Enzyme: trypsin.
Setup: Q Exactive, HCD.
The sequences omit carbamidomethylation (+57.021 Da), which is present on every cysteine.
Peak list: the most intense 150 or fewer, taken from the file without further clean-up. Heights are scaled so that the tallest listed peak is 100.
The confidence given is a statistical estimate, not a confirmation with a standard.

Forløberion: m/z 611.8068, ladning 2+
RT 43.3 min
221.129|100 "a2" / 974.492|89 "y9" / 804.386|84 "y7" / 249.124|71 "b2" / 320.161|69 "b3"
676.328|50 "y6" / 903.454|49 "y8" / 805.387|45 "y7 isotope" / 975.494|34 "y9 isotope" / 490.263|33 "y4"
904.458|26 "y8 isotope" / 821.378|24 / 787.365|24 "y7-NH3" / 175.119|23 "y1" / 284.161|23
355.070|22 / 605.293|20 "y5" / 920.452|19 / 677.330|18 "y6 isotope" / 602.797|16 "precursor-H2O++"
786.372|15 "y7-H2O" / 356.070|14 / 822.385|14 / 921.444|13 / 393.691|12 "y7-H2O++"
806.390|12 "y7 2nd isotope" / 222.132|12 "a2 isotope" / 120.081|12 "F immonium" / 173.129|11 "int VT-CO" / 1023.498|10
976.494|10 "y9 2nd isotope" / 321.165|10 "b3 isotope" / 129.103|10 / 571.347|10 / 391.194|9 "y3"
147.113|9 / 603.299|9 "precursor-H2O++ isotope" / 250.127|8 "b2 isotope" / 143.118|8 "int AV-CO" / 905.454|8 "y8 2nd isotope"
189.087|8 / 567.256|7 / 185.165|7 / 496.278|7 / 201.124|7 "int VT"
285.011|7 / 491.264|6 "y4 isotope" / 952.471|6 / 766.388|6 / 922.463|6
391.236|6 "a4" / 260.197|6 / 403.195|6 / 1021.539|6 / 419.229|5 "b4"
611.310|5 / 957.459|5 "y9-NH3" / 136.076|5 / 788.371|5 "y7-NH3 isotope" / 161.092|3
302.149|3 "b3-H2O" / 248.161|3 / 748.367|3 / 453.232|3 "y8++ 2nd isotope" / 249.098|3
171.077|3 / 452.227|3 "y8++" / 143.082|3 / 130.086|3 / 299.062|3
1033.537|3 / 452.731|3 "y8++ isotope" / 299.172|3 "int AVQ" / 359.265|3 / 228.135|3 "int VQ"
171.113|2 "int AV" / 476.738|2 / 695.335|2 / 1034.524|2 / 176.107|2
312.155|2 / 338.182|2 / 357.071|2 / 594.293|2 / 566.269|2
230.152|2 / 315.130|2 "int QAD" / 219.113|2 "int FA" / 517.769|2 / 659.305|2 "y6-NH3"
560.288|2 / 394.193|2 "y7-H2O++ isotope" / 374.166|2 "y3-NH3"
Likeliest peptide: TFAVQADVTDR
Assignment confidence: almost certain
Next best: none in contention
Molecular formula: C52H83N15O19; Calculated mass: 1221.5990 Da; Error: +0.1 ppm; Explained intensity: 76%; Bonds covered: 8 of 10; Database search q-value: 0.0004; Stretches of unproven order: T1-F2, T9-D10